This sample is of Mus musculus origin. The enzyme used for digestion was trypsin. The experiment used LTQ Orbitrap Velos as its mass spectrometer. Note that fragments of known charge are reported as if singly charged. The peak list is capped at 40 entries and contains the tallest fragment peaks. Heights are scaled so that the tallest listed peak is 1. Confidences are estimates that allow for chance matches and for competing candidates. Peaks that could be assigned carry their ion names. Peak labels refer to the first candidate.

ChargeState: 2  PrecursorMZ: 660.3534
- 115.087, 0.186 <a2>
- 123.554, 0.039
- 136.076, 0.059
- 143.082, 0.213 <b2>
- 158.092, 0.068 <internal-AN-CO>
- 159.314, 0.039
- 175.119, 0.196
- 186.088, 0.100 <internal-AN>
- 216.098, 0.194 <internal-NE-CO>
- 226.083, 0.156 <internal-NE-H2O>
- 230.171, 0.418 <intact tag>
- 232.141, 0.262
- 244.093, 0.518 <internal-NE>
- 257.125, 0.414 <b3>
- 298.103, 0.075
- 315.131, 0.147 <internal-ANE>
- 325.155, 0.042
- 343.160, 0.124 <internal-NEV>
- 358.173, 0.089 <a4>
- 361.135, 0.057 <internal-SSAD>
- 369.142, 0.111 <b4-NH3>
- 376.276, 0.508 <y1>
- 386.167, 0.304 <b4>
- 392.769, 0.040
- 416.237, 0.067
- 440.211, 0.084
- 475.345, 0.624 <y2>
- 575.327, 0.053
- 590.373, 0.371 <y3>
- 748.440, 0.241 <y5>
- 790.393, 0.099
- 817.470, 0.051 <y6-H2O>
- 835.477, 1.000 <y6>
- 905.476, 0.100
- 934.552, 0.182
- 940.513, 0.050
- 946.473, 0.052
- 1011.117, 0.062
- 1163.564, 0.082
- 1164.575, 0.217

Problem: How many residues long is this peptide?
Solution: The peptide is 11 residues long.

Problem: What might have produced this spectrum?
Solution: AANEVSSADVK[TMT6plex]
Confidence: 99%